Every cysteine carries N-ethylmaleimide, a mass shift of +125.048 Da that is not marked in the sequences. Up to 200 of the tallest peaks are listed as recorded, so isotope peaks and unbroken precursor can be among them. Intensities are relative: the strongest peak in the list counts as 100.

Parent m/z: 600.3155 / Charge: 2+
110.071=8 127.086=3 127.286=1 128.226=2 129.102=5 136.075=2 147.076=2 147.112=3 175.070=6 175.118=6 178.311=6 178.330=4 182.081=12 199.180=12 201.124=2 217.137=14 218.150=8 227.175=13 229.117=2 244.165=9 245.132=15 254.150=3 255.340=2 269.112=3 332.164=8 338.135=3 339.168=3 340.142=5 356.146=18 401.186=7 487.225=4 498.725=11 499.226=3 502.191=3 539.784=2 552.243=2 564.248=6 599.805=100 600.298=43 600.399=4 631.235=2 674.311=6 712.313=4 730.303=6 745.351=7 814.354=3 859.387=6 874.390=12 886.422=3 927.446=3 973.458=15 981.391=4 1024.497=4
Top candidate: ILVEAGNSGDPK 0.99
Modified residues: none; Calculated monoisotopic mass: 1198.6194 Da; Error: -2.4 ppm; Matched intensity: 19%; Cleavages seen: 6 of 11; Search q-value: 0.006; Order taken from the database: G6-D10
Fragment assignments: 129.102 y(1)-H2O, 147.112 y(1), 199.180 a(2), 227.175 b(2), 244.165 y(2), 674.311 y(7), 745.351 y(8), 874.390 y(9), 973.458 y(10)

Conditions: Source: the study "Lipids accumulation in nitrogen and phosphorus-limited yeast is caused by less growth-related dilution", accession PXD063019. Species listed for the study: Yarrowia lipolytica and Rhodotorula toruloides. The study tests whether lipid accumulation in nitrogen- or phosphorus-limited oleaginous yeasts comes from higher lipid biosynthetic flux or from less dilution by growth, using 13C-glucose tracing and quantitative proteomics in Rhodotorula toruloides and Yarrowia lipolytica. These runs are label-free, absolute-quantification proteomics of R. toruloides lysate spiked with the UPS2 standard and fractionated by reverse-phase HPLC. Sample details: strain: IFO0880; material: cells; method: label-free data-dependent acquisition, Orbitrap Fusion Lumos. Cleavage enzyme: trypsin. Which fragmentation method? HCD.